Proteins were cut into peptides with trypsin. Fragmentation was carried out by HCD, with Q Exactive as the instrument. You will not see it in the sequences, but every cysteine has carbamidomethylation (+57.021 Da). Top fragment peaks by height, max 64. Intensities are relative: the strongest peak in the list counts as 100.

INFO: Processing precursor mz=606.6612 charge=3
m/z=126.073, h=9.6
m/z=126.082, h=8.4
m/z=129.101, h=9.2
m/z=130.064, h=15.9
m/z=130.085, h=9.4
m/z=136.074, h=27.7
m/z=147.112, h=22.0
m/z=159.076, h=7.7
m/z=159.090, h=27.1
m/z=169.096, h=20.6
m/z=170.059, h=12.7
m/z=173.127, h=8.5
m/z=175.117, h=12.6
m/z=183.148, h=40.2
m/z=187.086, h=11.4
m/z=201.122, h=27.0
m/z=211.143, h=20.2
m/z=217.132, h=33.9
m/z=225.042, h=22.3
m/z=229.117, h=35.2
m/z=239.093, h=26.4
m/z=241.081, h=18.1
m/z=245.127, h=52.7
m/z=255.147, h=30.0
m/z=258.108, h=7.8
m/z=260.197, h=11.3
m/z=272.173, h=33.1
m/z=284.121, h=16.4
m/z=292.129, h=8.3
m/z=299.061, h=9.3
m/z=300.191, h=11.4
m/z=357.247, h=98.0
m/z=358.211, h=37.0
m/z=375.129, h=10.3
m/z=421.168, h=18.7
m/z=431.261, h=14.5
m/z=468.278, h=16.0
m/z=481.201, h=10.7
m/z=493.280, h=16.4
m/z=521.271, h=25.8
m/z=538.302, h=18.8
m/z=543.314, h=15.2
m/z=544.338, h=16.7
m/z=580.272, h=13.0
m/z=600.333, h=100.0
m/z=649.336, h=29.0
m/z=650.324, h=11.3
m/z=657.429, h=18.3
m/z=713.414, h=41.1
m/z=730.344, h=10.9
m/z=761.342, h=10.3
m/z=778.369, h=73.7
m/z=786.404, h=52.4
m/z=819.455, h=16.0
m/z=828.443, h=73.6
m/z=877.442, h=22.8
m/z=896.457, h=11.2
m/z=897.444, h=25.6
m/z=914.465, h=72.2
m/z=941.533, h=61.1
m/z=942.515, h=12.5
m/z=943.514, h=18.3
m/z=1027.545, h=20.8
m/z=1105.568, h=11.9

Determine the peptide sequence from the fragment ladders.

The neutral mass calculated from the precursor m/z 606.6612 and charge 3+ is 1816.962 Da.

The y ladder begins at 19.018 (water plus a proton) and is read from the C-terminus:
y1 147.112: +128.094 = K
y2 260.197: +113.085 = L/I
y3 357.247: +97.050 = P
y 543.314: +186.067 = possibly W, or A + D, or E + G
y 600.333: +57.019 = G
y 713.414: +113.081 = L/I
y 828.443: +115.029 = D
y 941.533: +113.090 = L/I
Going from the last y ion to the whole peptide (MH+): 876.44 = residues not identified by this step

b ions in order from the N-terminus, measured from a proton (1.007):
b2 245.127: +244.120 = possibly F + P, or L/I + M
b3 358.211: +113.084 = L/I
b4 521.271: +163.060 = Y
b5 649.336: +128.065 = Q
b6 778.369: +129.033 = E
b7 877.442: +99.073 = V
b9 1105.568: +228.126 = possibly D + L/I, or E + V

Partial sequence: [244.120]LYQEVLDLG[186.067]PLK. Read L as L or I.

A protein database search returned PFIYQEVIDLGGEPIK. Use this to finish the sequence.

244.120 = PF (calculated 244.121)
186.067 = GE (calculated 186.064)
Total: 1816.961 Da calculated, 1816.962 Da from the precursor.

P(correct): 99%
Fragment matches: 129.10 [y1-H2O]; 130.09 [y1-NH3]; 136.07 [Imm-Y]; 147.11 [y1]; 183.15 [internal PI-CO]; 201.12 [internal EV-CO]; 211.14 [internal PI]; 217.13 [a2]; 229.12 [internal EV]; 245.13 [b2]; 258.11 [internal QE]; 260.20 [y2]; 284.12 [internal GEP]; 292.13 [internal YQ]; 357.25 [y3]; 358.21 [b3]; 421.17 [internal YQE]; 468.28 [y4-H2O]; 493.28 [a4]; 521.27 [b4]; 543.31 [y5]; 600.33 [y6]; 649.34 [b5]; 713.41 [y7]; 761.34 [b6-NH3]; 778.37 [b6]; 828.44 [y8]; 877.44 [b7]; 941.53 [y9]; 1105.57 [b9]